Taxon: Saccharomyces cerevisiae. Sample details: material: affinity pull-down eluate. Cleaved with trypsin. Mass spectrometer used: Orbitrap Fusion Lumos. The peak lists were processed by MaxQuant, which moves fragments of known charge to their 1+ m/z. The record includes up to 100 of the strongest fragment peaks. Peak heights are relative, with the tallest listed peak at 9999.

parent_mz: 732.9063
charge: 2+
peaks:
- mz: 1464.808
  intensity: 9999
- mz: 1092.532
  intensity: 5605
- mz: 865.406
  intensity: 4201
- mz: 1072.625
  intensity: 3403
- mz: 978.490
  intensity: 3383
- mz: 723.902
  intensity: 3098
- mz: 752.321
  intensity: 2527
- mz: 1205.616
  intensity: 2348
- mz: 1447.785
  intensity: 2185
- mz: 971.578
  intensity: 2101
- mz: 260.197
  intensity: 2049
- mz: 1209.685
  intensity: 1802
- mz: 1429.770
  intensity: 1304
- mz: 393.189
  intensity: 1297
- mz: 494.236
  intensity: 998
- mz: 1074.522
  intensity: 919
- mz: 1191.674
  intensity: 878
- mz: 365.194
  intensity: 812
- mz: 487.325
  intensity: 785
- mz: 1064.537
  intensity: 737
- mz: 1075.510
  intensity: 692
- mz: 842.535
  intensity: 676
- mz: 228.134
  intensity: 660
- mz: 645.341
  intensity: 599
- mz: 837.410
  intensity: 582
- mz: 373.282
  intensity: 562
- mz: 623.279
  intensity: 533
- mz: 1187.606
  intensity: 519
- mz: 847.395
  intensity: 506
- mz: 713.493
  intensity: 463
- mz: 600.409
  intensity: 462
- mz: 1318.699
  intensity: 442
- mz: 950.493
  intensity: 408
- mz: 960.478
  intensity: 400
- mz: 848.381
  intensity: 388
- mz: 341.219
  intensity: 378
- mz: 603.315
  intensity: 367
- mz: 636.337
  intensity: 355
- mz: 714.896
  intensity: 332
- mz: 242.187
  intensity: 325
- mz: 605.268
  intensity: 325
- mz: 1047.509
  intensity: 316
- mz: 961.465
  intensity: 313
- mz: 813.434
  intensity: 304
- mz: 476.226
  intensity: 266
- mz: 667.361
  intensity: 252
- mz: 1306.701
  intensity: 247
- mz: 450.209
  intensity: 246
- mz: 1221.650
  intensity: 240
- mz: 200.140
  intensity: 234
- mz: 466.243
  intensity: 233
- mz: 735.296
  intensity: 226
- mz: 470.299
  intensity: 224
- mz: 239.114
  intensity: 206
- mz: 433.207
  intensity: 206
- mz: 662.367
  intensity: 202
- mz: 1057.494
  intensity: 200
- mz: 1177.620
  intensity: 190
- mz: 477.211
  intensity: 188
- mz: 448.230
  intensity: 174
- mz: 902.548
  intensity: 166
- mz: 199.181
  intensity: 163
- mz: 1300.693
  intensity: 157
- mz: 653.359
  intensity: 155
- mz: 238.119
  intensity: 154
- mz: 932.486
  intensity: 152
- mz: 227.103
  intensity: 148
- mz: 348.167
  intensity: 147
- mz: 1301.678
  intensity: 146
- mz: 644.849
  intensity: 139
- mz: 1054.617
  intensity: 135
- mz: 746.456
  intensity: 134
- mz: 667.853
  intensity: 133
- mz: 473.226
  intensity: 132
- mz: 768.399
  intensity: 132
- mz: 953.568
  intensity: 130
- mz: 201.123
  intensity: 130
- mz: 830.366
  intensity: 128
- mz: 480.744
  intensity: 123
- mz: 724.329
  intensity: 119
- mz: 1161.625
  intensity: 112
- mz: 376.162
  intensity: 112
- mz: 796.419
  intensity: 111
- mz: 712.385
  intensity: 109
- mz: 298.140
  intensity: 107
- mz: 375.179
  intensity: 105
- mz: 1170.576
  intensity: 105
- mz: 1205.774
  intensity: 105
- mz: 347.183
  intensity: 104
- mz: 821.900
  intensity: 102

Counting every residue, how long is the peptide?
The peptide is 12 residues long.

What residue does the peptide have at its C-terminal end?
The residue is lysine (K).

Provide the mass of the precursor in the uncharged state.
It is 1463.798 Da, since (m/z − 1.00728) × 2 gives that value.

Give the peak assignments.
260.197 = y2 +LK; 373.282 = y3 +I; 487.325 = y4 +N; 600.409 = y5 +L; 713.493 = y6 +L; 842.535 = y7 +E; 971.578 = y8 +E; 1072.625 = y9 +T; 1209.685 = y10 +H; 662.367 = y11^2 +N; 393.189 = b3 +[Formyl]-INH; 494.236 = b4 +T; 623.279 = b5 +E; 752.321 = b6 +E; 865.406 = b7 +L; 433.207 = b7^2; 978.490 = b8 +L; 1092.532 = b9 +N; 1205.616 = b10 +I; 603.315 = b10^2; 1318.699 = b11 +L; 242.187 = y2-H2O; 470.299 = y4-NH3; 953.568 = y8-H2O; 1054.617 = y9-H2O; 1191.674 = y10-H2O; 1306.701 = y11-NH3; 653.359 = y11-H2O^2; 238.119 = b2-H2O; 375.179 = b3-H2O; 376.162 = b3-NH3; 476.226 = b4-H2O; 477.211 = b4-NH3; 605.268 = b5-H2O; 735.296 = b6-NH3; 847.395 = b7-H2O; 848.381 = b7-NH3; 960.478 = b8-H2O; 961.465 = b8-NH3; 480.744 = b8-H2O^2; 1074.522 = b9-H2O; 1075.510 = b9-NH3; 1187.606 = b10-H2O; 1300.693 = b11-H2O; 1301.678 = b11-NH3; 228.134 = a2; 365.194 = a3; 466.243 = a4; 724.329 = a6; 837.410 = a7; 950.493 = a8; 1064.537 = a9; 1177.620 = a10; 723.902 = p-H2O^2; 1464.808 = p; 239.114 = int. HT; 341.219 = int. LLN; 473.226 = int. TEEL

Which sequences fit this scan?
1. [Formyl]-INHTEELLNILK	0.90